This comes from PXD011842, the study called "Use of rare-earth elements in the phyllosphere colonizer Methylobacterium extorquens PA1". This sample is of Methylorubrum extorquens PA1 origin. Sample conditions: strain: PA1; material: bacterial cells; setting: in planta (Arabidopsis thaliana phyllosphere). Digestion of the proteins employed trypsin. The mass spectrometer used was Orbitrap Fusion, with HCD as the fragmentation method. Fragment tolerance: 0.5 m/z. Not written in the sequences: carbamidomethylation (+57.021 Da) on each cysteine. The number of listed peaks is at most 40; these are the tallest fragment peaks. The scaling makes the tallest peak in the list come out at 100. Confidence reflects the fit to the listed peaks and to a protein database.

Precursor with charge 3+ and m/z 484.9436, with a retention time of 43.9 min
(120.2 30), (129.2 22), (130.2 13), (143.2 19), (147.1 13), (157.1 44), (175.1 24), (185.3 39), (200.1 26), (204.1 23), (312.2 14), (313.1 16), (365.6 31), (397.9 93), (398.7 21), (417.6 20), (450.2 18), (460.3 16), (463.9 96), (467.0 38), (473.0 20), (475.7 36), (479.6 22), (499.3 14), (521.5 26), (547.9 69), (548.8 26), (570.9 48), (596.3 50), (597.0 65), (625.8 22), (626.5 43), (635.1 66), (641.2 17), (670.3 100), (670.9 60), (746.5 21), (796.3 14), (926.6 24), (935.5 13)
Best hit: IAQVDLRPENLGK
Posterior probability: 99%
Elemental formula: C63H109N19O20
Theoretical neutral mass: 1451.8096 Da
Cleavages seen: 7 of 12
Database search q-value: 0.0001
Neutral mass: 1451.809 Da
Fragment matches: 147.1 is y1, 204.1 is y2, 926.6 is y8, 463.9 is y8^2, 521.5 is y9^2, 570.9 is y10^2, 635.1 is y11^2, 670.3 is y12^2, 185.3 is b2, 313.1 is b3, 129.2 is y1-H2O, 157.1 is a2, 499.3 is a5, 625.8 is b11^2 or y11-H2O^2